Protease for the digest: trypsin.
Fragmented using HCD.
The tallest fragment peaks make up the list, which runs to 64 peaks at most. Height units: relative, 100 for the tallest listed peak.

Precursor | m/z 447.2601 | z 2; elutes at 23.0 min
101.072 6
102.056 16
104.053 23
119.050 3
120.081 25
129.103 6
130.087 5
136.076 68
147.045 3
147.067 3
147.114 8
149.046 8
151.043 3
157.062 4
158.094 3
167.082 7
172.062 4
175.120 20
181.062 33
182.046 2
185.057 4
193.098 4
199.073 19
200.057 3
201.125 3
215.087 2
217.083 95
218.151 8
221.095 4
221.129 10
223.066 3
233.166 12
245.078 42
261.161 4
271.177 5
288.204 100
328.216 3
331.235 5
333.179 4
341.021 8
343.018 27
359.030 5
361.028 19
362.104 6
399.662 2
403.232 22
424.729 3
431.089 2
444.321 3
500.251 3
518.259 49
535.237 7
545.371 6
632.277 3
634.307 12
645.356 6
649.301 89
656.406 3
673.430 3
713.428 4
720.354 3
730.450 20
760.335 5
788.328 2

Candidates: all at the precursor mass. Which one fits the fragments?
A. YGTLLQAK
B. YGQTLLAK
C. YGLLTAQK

B. Ion matches (b and y): 5 for A, 8 for B and 4 for C.

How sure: 99%
Peak annotations: 147.11 y1, 218.15 y2, 331.24 y3, 444.32 y4, 545.37 y5, 673.43 y6, 730.45 y7, 221.10 b2, 129.10 y1-H2O, 130.09 y1-NH3, 201.13 y2-NH3, 656.41 y6-NH3, 328.22 y6-H2O^2, 713.43 y7-NH3, 193.10 a2, 101.07 imm Q, 136.08 imm Y